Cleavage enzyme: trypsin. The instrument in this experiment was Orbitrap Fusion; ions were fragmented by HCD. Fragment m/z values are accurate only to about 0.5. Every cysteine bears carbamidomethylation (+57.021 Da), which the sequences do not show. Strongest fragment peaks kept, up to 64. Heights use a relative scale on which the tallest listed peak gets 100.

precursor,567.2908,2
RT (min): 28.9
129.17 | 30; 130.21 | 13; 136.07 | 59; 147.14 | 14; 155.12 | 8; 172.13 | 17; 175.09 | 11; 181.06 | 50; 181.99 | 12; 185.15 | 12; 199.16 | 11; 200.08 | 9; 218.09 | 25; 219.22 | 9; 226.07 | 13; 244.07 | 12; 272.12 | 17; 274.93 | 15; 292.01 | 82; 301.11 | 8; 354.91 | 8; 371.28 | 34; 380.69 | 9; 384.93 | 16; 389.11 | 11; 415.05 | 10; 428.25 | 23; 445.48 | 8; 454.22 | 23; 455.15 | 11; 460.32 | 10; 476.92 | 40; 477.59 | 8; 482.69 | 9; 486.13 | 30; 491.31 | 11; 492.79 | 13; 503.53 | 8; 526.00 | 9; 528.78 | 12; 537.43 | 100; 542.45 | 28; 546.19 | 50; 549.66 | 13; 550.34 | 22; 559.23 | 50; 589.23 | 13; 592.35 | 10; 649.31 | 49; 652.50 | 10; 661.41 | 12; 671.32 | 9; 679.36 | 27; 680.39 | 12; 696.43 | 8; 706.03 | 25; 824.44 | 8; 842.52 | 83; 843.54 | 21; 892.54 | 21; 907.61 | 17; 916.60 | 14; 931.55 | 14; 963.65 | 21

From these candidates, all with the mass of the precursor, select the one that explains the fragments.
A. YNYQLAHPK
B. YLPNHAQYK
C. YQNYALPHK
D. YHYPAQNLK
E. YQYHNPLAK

Answer: E (YQYHNPLAK). Matched b and y ions by option: 5 for A, 5 for B, 4 for C, 4 for D and 13 for E.

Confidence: confident, 99%
Labelled peaks:
* 842.52 = y7
* 292.01 = b2
* 559.23 = precursor-NH3 2+
* 129.17 = y1-H2O
* 542.45 = y5
* 679.36 = y6
* 218.09 = y2
* 428.25 = y4
* 843.54 = y7 isotope
* 274.93 = b2-NH3
* 147.14 = y1
* 680.39 = y6 isotope
* 592.35 = b4
* 824.44 = y7-H2O